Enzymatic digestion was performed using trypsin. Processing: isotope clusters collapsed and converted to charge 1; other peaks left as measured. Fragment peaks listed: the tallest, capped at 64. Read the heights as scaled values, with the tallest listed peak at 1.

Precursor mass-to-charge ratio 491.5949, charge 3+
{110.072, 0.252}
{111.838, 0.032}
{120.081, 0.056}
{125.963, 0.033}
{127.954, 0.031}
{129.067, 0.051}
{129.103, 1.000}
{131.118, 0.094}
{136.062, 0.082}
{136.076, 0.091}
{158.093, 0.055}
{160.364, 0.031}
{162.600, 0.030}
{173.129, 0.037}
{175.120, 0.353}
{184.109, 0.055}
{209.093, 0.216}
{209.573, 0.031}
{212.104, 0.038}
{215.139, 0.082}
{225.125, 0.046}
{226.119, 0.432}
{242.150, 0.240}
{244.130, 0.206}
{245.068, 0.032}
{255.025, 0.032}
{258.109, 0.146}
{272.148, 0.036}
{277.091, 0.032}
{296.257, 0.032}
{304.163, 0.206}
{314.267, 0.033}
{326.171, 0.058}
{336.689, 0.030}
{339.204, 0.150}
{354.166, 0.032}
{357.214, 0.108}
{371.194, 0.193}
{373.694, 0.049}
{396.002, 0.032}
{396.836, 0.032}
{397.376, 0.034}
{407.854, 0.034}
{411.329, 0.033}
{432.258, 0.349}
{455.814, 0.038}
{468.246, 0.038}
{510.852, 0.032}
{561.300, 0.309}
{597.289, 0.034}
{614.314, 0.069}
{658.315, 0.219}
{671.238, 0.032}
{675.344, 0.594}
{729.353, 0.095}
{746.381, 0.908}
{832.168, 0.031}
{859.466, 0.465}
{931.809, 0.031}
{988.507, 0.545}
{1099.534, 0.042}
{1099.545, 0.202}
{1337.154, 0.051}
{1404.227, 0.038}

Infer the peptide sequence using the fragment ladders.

The neutral mass of the precursor (m/z 491.5949, 3+) is 1471.763 Da.

y series, reading in from the C-terminus, initial value water plus a proton (19.018):
y1 175.120: +156.102 = R
y2 304.163: +129.043 = E
y3 432.258: +128.095 = K
y4 561.300: +129.042 = E
y5 675.344: +114.044 = N
y6 746.381: +71.037 = A
y7 859.466: +113.085 = L/I
y8 988.507: +129.041 = E
From the last y ion to the intact peptide (MH+): 484.26 = a stretch of undetermined residues

From the N-terminus, the b series, with one proton (1.007) as its origin:
b2 244.130: +243.123 = a gap, perhaps D + K, or R + S
b3 357.214: +113.084 = L/I
b5 614.314: +257.100 = a gap, perhaps A + W, or C(+57.02) + P, or E + Q

b 357.214 plus y 988.507 differs from the neutral mass plus two protons by 128.06 = Q

What the steps support is [243.123]LQELANEKER; they leave the rest open. Read L as L or I.

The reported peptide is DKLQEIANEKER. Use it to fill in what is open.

243.123: DK, 243.122 by calculation
Total: 1471.763 Da calculated, 1471.763 Da from the precursor.

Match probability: 0.98
Peak labels: 158.09 = y1-17, 175.12 = y1, 226.12 = b2-18, 242.15 = internal LQ, 244.13 = b2, 258.11 = internal QE, 272.15 = y4-18^2, 304.16 = y2, 339.20 = b3-18, 357.21 = b3, 371.19 = internal LQE, 373.69 = y6^2, 432.26 = y3, 468.25 = b4-17, 561.30 = y4, 597.29 = b5-17, 614.31 = b5, 658.32 = y5-17, 675.34 = y5, 729.35 = y6-17, 746.38 = y6, 859.47 = y7, 988.51 = y8, 1099.53 = y9-17